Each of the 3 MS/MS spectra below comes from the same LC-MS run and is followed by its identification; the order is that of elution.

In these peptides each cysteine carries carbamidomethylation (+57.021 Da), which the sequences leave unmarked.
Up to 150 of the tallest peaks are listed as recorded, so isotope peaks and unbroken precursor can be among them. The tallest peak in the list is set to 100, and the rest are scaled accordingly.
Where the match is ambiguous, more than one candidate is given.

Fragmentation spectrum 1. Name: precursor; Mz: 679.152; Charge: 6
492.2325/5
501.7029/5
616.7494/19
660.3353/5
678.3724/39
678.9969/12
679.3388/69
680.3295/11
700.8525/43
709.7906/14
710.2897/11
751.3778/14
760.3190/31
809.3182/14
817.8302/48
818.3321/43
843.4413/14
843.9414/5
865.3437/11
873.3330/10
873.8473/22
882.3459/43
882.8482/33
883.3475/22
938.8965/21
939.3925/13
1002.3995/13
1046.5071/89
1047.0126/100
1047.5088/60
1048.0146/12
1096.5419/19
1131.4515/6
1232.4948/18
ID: KKSPYSMDANLLHISYEGGVLEDTWTEHEEDMWR isolated at M+3, probability 0.90
Monoisotopic mass: 4065.8513 Da
Cleavages seen: 12 of 33
Protein: Argininosuccinate synthase (argG, P59604)
Position in protein: 174-207
Order taken from the database: K1-S15, Y16-G19, E29-D31, M32-R34
Peak assignments: y3 = 492.2325, y7^2 = 501.7029, y9^2 = 616.7494, y10^2 = 709.7906, y10^2 M+1 = 710.2897, y11^2 = 760.3190, y12-NH3^2 = 809.3182, y12^2 = 817.8302, y12^2 M+1 = 818.3321, b15^2 = 843.4413, b15^2 M+1 = 843.9414, y6 = 865.3437, y13-H2O^2 = 873.3330, y13-NH3^2 = 873.8473, y13^2 = 882.3459, y13^2 M+1 = 882.8482, y13^2 M+2 = 883.3475, y14^2 = 938.8965, y14^2 M+1 = 939.3925, y7 = 1002.3995, b19^2 = 1046.5071, b19^2 M+1 = 1047.0126, b19^2 M+2 = 1047.5088, b19^2 M+3 = 1048.0146, y8 = 1131.4515, y9 = 1232.4948

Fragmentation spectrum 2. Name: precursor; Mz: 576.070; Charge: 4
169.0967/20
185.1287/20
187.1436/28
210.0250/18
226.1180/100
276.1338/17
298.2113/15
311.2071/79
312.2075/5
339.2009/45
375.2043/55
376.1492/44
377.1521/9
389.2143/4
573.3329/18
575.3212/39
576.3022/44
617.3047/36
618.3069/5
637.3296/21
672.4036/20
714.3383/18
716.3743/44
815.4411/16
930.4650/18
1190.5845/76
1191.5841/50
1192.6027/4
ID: ALLFQVVPAGLPYDVVNQPMK isolated at M+2, probability 0.99
Monoisotopic mass: 2298.2446 Da
Cleavages seen: 10 of 20
Protein: DNA-directed RNA polymerase subunit beta' (rpoC, Q88QP1)
Position in protein: 577-597
Order taken from the database: A1-L2, F4-Q5, V7-L11, P12-Y13, N17-Q18, P19-K21
Peak assignments: int(PA) = 169.0967, b2 = 185.1287, int(QP) = 226.1180, int(FQ) = 276.1338, b3 = 298.2113, int(PAGL) = 339.2009, y3 = 375.2043, int(PYD) = 376.1492, int(PYD) M+1 = 377.1521, int(LFQ) = 389.2143, b5 = 573.3329, y5 = 617.3047, y5 M+1 = 618.3069, b6 = 672.4036, y6 = 716.3743, y7 = 815.4411, y8 = 930.4650, y10 = 1190.5845, y10 M+1 = 1191.5841

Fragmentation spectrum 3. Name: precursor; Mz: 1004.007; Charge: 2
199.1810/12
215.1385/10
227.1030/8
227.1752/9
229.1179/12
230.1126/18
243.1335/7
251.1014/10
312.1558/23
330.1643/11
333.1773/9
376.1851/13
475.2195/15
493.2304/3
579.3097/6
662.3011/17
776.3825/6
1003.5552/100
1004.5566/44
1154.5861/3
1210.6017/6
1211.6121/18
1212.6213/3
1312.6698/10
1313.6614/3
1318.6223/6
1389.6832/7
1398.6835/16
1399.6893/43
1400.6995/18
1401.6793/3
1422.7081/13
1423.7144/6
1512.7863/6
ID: EISYISTGGGAFLEFVEGK isolated at M+3, probability 0.90
Monoisotopic mass: 2002.9888 Da
Cleavages seen: 7 of 18
Protein: Phosphoglycerate kinase (pgk, Q88D64)
Position in protein: 355-373
Order taken from the database: E1-I2, S6-T7, G8-E14, F15-V16, E17-K19
Peak assignments: a2 = 215.1385, b2 = 243.1335, b3-H2O = 312.1558, b3 = 330.1643, y3 = 333.1773, int(EFV) = 376.1851, b4-H2O = 475.2195, b4 = 493.2304, y5 = 579.3097, b7-H2O = 776.3825, y12 = 1210.6017, y12 M+1 = 1211.6121, y12 M+2 = 1212.6213, y14 = 1398.6835, y14 M+1 = 1399.6893, y14 M+2 = 1400.6995

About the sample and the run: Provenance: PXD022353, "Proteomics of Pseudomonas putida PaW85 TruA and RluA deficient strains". Sample source (organism): Pseudomonas putida KT2440. Sample details: strain: PaW85 (KT2440 isogenic); material: whole cells; genotype: rluA deletion; medium: M9 glucose + casamino acids; time: mid-log phase. Digested with trypsin. The measurements were made on LTQ Orbitrap XL.